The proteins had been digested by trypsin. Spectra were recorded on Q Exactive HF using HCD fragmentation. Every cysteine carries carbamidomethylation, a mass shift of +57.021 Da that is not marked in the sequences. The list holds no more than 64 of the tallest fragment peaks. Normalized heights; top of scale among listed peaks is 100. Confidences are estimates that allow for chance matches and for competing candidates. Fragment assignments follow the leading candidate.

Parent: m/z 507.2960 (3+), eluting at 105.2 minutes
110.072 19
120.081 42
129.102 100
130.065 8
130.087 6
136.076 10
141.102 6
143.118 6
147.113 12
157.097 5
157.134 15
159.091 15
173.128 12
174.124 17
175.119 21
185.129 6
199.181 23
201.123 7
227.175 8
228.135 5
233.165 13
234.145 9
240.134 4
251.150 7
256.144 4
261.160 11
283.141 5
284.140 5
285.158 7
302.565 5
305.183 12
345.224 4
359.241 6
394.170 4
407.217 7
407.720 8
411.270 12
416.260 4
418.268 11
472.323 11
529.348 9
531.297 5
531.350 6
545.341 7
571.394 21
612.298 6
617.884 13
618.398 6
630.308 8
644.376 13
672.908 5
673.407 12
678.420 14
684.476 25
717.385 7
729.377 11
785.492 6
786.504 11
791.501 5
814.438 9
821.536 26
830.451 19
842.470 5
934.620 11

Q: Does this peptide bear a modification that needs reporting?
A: Negative.

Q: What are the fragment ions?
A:
y1 +K	147.113
y2 +S	234.145
y3 +A	305.183
y4 +I	418.268
y5 +I	531.350
y6 +F	678.420
y7 +L	791.501
b6	630.308
b7 +V	729.377
b8 +L	842.470
y1-H2O	129.102
y1-NH3	130.087
y4-NH3²⁺	201.123
b6-H2O	612.298
immonium F	120.081

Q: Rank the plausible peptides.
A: KVDAESVLFIIASK
P(correct): 0.99

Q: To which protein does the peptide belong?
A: Glucose-6-phosphate isomerase (GEV33_007964, A0A8J6HI63), residues 251 to 264.

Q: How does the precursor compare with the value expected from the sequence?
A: m/z (calc) = 507.2959; error = +0.3 ppm.

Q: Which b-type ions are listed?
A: b6, b7 and b8.